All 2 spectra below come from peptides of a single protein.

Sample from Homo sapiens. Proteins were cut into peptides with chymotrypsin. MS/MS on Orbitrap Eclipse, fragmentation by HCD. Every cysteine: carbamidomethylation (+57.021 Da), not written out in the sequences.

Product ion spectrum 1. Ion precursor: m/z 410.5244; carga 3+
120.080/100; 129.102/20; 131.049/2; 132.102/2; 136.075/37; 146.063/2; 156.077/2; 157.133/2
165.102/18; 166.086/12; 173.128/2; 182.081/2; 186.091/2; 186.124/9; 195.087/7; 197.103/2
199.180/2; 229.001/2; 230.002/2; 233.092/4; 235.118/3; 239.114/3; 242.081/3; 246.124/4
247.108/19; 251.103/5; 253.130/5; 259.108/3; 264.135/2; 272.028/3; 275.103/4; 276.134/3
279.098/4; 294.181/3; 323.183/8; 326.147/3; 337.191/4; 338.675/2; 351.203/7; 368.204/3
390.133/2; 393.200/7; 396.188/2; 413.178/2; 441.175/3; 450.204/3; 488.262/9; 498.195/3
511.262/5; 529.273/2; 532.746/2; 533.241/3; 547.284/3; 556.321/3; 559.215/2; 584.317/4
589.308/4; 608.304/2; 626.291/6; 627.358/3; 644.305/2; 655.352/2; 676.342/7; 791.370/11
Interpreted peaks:
y1 +F	166.086
y2 +K	294.181
y3 +G	351.203
y4 +H	488.262
y5 +T	589.308
y6 +S	676.342
y6 2+	338.675
y7 +D	791.370
y7 2+	396.188
b2 +FQ	276.134
b9 2+	532.746
y9-NH3 2+	533.241
b2-NH3	259.108
int GK	186.124
int HG	195.087
int TH	239.114
int YD-CO	251.103
int YD	279.098
int HGK	323.183
int STH	326.147
int DSTH	441.175
imm. F	120.080
imm. Y	136.075
Interpretation: FQYDSTHGKF, 0.99

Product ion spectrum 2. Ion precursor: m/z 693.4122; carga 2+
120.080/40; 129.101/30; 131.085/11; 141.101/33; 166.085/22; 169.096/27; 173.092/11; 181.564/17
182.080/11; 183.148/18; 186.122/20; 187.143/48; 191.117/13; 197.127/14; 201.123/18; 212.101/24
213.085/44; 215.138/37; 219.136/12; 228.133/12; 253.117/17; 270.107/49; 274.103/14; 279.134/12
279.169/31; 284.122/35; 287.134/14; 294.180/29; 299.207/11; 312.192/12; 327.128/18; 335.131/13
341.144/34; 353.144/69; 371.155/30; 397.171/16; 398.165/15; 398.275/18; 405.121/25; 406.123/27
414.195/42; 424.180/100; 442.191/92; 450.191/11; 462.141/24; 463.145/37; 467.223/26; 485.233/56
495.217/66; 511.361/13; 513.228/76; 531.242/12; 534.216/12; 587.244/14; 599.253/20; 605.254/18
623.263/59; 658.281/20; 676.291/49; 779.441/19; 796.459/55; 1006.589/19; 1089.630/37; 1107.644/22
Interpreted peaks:
y1 +F	166.085
y2 +I	279.169
b2 +GK	186.122
b3 +L	299.207
b4 +V	398.275
b5 +I	511.361
b8 +NGN	796.459
b10 +PI	1006.589
b11 +T	1107.644
b2-NH3	169.096
b8-NH3	779.441
b11-H2O	1089.630
imm. F	120.080
Interpretation: GKLVINGNPITIF, 0.99

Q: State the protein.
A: Glyceraldehyde-3-phosphate dehydrogenase (GAPDH, P04406).

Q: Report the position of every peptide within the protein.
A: FQYDSTHGKF (47-56), GKLVINGNPITIF (65-77).

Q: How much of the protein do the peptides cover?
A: Residue count: 23 covered of 335 total (7%).